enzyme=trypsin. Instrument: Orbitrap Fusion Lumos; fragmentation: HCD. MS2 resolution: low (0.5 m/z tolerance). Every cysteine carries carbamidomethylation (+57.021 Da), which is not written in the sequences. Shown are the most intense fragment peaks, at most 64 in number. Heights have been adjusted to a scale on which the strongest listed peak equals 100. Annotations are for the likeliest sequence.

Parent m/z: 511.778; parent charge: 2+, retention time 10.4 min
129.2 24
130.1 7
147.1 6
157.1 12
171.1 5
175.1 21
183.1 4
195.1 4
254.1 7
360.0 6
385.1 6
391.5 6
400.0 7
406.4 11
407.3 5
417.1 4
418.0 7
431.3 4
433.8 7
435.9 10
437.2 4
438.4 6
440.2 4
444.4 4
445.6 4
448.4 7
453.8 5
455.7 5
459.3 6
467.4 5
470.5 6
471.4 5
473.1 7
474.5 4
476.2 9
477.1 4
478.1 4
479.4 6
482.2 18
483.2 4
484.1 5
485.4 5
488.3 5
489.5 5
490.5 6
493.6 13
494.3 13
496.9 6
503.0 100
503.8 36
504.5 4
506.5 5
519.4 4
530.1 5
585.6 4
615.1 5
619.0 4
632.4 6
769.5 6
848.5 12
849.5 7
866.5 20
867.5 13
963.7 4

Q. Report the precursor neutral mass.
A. By the relation M = (m/z − 1.00728) × 2, M is 1021.541 Da.

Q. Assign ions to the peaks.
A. 175.1 is y1 +R, 519.4 is y5, 769.5 is y7 +HI, 866.5 is y8 +P, 254.1 is b2 +RP, 504.5 is b4 +HI, 848.5 is b8, 157.1 is y1-H2O, 431.3 is y4-NH3, 129.2 is a1, 503.0 is precursor-H2O++, 867.5 is y8 isotope

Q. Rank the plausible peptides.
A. RPHIAGSER (99%)

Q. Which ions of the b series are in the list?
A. b2, b4 and b8.

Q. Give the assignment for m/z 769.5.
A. For m/z 769.5, the assignment is y7: the last 7 residues (HIAGSER), charge 1+.

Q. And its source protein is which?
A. Glutamate carboxypeptidase 2 (A0A913XHU1), residues 90 to 98.

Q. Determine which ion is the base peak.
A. The ion at m/z 503.0 is precursor-H2O++, corresponding to the whole peptide after loss of water.